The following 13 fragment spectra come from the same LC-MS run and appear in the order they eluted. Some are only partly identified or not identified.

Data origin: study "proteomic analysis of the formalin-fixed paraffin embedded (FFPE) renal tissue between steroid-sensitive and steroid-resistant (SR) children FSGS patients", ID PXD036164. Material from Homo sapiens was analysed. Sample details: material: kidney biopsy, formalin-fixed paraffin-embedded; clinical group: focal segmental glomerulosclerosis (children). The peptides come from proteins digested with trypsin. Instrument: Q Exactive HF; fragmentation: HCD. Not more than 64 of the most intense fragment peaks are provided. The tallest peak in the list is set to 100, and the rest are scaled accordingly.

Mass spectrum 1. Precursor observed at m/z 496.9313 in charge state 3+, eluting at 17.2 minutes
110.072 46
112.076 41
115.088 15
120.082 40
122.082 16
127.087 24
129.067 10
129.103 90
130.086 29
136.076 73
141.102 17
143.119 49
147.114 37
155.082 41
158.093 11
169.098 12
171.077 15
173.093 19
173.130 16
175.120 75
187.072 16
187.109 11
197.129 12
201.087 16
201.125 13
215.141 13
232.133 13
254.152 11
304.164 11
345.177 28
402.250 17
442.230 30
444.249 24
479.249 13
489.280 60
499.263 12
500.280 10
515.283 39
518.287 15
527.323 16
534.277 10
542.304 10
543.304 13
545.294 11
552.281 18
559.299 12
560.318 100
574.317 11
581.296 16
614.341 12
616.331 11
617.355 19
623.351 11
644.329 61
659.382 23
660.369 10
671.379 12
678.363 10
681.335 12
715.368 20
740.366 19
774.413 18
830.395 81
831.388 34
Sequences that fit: none found

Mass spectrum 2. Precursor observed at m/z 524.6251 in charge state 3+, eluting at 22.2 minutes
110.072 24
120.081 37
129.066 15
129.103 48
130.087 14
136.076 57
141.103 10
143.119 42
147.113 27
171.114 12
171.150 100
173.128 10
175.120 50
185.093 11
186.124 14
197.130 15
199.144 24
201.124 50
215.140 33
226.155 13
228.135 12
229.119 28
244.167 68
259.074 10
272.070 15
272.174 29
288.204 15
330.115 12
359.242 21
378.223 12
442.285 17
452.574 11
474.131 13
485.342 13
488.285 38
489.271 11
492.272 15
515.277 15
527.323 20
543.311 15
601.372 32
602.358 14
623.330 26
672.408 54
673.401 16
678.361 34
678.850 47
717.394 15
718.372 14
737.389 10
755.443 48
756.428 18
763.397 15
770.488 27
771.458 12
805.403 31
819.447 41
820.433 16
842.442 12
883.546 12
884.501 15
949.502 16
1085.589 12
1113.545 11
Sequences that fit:
- VVQC[Carbamidomethyl]SDLGLDK[Methyl]VPK | 85%
Monoisotopic mass: 1570.8389 Da
Share of listed intensity explained: 31%
Taxon: Homo sapiens
Stretches of unproven order: S5-D6, G8-D10, K11-V12
Fragment matches: y1-H2O+ 129.103 | y1-NH3+ 130.087 | y1+ 147.113 | a2+ 171.150 | b2+ 199.144 | y2-H2O+ 226.155 | y2+ 244.167 | y8++ 442.285 | y4+ 485.342 | y10++ 543.311 | y11++ 623.330 | y12-H2O++ 678.361 | y12-NH3++ 678.850 | y7+ 770.488 | y8+ 883.546

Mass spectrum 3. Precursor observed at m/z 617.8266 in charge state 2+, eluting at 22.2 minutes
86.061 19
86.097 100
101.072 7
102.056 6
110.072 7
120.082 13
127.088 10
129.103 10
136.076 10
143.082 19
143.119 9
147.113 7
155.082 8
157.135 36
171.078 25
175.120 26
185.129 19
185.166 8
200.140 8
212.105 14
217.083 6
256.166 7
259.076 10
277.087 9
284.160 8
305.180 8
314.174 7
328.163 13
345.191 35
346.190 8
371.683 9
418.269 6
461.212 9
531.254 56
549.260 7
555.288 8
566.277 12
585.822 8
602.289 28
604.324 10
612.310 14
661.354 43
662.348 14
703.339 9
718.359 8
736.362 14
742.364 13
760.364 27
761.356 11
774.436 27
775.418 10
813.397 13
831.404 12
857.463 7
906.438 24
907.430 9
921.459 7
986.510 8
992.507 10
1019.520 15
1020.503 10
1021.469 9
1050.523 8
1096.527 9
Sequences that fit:
- AIEM[Oxidation]LGGELGSK[Methyl] | 25%
- AIEM[Oxidation]LGGE[Methyl]LGSK | 10%
Fragment matches under the best match: L/I immonium 86.097 | E immonium 102.056 | y1-H2O+ 143.119 | a2+ 157.135 | b2+ 185.129 | y3+ 305.180 | b3+ 314.174 | y4+ 418.269 | b4+ 461.212 | prec-CH4SO++ 585.822 | y6+ 604.324 | y7+ 661.354 | y8+ 774.436 | y9+ 921.459 | y10+ 1050.523

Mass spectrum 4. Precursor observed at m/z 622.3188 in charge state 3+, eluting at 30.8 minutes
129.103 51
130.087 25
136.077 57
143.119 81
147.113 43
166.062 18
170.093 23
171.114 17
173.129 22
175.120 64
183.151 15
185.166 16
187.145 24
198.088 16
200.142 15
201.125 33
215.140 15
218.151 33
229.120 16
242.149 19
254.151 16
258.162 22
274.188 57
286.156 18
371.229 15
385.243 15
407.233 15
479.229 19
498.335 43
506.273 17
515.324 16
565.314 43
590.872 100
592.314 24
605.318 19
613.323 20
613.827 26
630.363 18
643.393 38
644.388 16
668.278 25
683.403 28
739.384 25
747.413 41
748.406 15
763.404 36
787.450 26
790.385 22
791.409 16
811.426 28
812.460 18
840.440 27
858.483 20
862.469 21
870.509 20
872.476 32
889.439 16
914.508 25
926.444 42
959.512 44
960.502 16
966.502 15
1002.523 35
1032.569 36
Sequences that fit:
- [Formyl]-SQSVRPGADVTFIC[Carbamidomethyl]TAK | 90%
Monoisotopic mass: 1863.9149 Da
Share of listed intensity explained: 20%
Taxon: Homo sapiens
Stretches of unproven order: S1-Q2, S3-D9, C14-T15
Fragment matches: y1-H2O+ 129.103 | y1-NH3+ 130.087 | y1+ 147.113 | y2-H2O+ 200.142 | y2-NH3+ 201.125 | y2+ 218.151 | y4+ 479.229 | y5+ 592.314 | y6+ 739.384 | y15++ 811.426 | y7+ 840.440 | b9+ 926.444

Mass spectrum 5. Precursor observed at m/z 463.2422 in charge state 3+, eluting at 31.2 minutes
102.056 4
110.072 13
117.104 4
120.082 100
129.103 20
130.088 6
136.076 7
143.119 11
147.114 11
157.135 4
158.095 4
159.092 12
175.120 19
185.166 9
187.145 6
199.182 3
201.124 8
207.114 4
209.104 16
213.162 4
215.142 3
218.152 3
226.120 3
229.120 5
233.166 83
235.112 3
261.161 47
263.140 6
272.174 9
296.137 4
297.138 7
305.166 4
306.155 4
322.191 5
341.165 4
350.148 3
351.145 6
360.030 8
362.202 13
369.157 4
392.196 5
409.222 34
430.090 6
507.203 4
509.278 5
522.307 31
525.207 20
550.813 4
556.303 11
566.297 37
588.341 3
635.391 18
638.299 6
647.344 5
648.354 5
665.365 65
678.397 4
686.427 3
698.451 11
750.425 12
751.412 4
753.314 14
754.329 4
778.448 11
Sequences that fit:
- AHSNN[Deamidated]IDIISFR | 55%
- AHSN[Deamidated]NIDIISFR | 45%
Taxon: Homo sapiens
Fragment matches under the best match: H immonium 110.072 | F immonium 120.082 | y1-NH3+ 158.095 | y1+ 175.120 | b2+ 209.104 | b3+ 296.137 | y2-NH3+ 305.166 | y2+ 322.191 | y3-NH3+ 392.196 | y3+ 409.222 | b5-H2O+ 507.203 | y4+ 522.307 | b5+ 525.207 | y5+ 635.391 | b6+ 638.299 | y6+ 750.425 | b7+ 753.314

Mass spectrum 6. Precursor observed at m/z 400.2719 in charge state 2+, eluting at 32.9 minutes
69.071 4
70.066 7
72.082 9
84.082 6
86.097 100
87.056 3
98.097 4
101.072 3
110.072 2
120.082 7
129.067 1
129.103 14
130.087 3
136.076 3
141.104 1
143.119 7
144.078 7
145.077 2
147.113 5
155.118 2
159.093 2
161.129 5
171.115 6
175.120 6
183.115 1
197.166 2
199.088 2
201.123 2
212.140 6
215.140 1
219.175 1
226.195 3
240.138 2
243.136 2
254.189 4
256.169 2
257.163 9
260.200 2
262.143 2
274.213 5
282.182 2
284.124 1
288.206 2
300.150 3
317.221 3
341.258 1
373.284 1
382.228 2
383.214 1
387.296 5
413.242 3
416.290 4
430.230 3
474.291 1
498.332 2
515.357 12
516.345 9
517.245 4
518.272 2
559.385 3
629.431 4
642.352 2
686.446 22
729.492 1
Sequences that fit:
- IGIE[Methyl]IIK | 75%
Fragment matches: K-NH3 immonium 84.082 | L/I immonium 86.097 | y1-H2O+ 129.103 | y1-NH3+ 130.087 | a2+ 143.119 | y1+ 147.113 | b2+ 171.115 | y2+ 260.200 | y3+ 373.284 | y4-H2O+ 498.332 | y4+ 516.345 | y5+ 629.431 | y6+ 686.446

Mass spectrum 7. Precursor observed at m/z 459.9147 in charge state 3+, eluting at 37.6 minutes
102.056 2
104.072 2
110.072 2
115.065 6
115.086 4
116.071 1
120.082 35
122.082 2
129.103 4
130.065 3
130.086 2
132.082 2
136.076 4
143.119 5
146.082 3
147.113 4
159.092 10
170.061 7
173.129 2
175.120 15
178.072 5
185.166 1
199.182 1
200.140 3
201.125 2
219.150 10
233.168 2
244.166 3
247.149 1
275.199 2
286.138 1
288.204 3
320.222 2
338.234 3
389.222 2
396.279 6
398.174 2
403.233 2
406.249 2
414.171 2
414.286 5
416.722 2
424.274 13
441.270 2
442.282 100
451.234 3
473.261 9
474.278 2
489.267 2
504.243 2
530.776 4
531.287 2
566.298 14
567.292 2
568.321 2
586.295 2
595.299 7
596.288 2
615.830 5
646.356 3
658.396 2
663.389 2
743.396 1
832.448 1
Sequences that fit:
- FVADLWK[Methyl]DVDR | 85%
Monoisotopic mass: 1376.7089 Da
Share of listed intensity explained: 58%
Taxon: Homo sapiens
Stretches of unproven order: D8-D10
Fragment matches: F immonium 120.082 | W immonium 159.092 | y1+ 175.120 | a2+ 219.150 | b2+ 247.149 | y6++ 416.722 | LWK[Methyl] internal 442.282 | y7++ 473.261 | y4+ 504.243 | y8++ 530.776 | y9++ 566.298 | y10++ 615.830 | y5+ 646.356

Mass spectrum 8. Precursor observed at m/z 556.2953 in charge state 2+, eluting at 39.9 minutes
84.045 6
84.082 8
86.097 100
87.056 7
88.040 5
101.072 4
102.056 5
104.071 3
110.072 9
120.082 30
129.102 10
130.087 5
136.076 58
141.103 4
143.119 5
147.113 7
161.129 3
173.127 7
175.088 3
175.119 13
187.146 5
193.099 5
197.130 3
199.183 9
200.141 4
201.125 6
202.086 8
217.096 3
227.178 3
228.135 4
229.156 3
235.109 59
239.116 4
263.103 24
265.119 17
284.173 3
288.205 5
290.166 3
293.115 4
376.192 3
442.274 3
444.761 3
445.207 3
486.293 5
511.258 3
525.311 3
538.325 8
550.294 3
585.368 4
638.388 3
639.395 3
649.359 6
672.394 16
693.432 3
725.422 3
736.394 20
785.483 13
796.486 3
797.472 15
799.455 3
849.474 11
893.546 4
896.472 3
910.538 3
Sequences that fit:
- DFLSVM[Oxidation]LE[Methyl]K | 90%
Monoisotopic mass: 1110.5631 Da
Share of listed intensity explained: 56%
Taxon: Homo sapiens
Stretches of unproven order: D1-F2, M6-L7
Fragment matches: K-NH3 immonium 84.082 | L/I immonium 86.097 | a1+ 88.040 | F immonium 120.082 | y1-H2O+ 129.102 | y1-NH3+ 130.087 | y1+ 147.113 | LS-CO internal 173.127 | LS internal 201.125 | a2+ 235.109 | b2+ 263.103 | y2+ 290.166 | b3+ 376.192 | b4-H2O+ 445.207 | y4-CH4SO+ 486.293 | y4+ 550.294 | y5+ 649.359 | y6-CH4SO+ 672.394 | y6+ 736.394 | y7-CH4SO+ 785.483 | y7+ 849.474

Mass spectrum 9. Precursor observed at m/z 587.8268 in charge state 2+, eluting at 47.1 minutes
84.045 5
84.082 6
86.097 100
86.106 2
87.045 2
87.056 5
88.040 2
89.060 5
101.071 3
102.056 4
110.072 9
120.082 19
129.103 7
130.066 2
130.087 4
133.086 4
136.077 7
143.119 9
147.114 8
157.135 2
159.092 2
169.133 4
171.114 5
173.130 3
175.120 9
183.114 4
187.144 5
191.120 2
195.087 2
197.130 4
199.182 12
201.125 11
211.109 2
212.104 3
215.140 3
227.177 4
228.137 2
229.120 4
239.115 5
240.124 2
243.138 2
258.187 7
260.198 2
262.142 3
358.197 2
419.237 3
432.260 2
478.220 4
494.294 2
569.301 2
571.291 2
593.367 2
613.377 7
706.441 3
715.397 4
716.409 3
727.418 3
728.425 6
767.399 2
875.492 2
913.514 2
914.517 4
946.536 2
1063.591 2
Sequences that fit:
- EVAFDLE[Methyl]IPK | 15%
- EVAFD[Methyl]LEIPK | 15%
Fragment matches under the best match: E-H2O immonium 84.045 | K-NH3 immonium 84.082 | L/I immonium 86.097 | D immonium 88.040 | a1+ 102.056 | F immonium 120.082 | y1-H2O+ 129.103 | y1-NH3+ 130.087 | VA-CO internal 143.119 | y1+ 147.114 | VA internal 171.114 | a2+ 201.125 | b2-H2O+ 211.109 | b2+ 229.120 | y6+ 728.425 | y7+ 875.492 | y8+ 946.536

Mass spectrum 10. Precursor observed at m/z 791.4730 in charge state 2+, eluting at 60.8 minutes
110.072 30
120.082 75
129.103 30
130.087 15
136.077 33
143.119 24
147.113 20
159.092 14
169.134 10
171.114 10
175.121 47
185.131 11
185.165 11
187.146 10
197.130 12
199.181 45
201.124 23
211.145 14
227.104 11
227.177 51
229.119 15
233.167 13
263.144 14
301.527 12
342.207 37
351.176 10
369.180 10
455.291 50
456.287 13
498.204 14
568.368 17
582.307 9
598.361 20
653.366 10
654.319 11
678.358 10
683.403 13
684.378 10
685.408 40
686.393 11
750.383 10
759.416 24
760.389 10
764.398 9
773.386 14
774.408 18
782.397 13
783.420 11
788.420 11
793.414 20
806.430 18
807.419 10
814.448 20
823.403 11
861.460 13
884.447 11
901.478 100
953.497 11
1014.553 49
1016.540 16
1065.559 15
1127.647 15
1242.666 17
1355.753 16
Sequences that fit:
- IILDLISESPIK[Formyl]GR | 90%
Monoisotopic mass: 1580.9138 Da
Share of listed intensity explained: 38%
Taxon: Homo sapiens
Stretches of unproven order: P10-G13
Fragment matches: y1+ 175.121 | a2+ 199.181 | b2+ 227.177 | b4+ 455.291 | b5+ 568.368 | y5+ 598.361 | y6+ 685.408 | y7+ 814.448 | y8-NH3+ 884.447 | y8+ 901.478 | y9+ 1014.553 | y10+ 1127.647 | y11+ 1242.666 | y12+ 1355.753

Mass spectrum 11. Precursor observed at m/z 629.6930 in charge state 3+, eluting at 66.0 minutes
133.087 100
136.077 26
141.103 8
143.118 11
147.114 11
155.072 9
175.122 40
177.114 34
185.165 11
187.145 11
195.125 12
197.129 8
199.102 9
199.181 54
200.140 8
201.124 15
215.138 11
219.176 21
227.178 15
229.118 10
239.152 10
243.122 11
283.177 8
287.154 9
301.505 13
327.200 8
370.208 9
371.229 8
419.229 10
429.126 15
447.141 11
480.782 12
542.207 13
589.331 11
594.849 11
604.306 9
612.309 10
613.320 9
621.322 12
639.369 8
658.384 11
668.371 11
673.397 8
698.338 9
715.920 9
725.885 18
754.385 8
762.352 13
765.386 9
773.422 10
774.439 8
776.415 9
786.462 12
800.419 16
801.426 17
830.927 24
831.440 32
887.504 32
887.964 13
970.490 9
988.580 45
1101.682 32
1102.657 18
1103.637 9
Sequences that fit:
- ILDDDTIITTLENLK[Methyl]R | 30%
- ILDDDTIITTLE[Methyl]NLKR | 10%
Fragment matches under the best match: y1+ 175.122 | a2+ 199.181 | b2+ 227.178 | DDDT internal 447.141 | y5+ 673.397 | y12++ 715.920 | y13++ 773.422 | y14++ 830.927 | y8+ 988.580 | y9+ 1101.682

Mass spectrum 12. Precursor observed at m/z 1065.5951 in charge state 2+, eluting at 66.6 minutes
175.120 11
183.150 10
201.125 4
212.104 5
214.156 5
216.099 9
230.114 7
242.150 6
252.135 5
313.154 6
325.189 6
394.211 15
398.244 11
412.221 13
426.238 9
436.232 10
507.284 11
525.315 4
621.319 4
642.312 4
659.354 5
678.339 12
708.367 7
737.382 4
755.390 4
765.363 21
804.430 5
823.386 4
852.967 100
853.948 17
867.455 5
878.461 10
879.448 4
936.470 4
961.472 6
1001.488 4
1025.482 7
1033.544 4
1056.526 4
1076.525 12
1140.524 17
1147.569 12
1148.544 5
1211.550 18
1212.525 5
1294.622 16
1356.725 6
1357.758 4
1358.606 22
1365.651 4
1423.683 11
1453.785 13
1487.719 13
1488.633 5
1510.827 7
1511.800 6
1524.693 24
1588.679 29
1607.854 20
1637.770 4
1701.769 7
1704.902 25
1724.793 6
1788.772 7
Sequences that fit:
- [Carbamidomethyl]-TGPLPPGPPPEIVIYQELR | 70%
Fragment matches: y1+ 175.120 | b2+ 216.099 | PPG internal 252.135 | b3+ 313.154 | b4+ 426.238 | b7-H2O+ 659.354 | y5+ 708.367 | y14++ 804.430 | y15++ 852.967 | y11+ 1356.725 | y12+ 1453.785 | y13+ 1510.827 | y14+ 1607.854 | y15+ 1704.902

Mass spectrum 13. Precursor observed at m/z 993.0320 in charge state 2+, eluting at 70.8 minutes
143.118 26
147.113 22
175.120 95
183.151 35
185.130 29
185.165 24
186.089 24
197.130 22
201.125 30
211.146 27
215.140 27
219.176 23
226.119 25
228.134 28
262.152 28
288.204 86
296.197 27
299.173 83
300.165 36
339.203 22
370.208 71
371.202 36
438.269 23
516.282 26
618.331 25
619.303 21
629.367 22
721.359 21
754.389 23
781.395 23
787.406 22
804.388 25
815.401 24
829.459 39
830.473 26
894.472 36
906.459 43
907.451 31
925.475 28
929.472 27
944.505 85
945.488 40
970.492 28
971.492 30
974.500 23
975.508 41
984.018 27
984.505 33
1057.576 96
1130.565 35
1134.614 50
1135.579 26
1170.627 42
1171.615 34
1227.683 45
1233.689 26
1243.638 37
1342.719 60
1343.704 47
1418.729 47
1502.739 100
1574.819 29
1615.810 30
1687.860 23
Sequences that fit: unassigned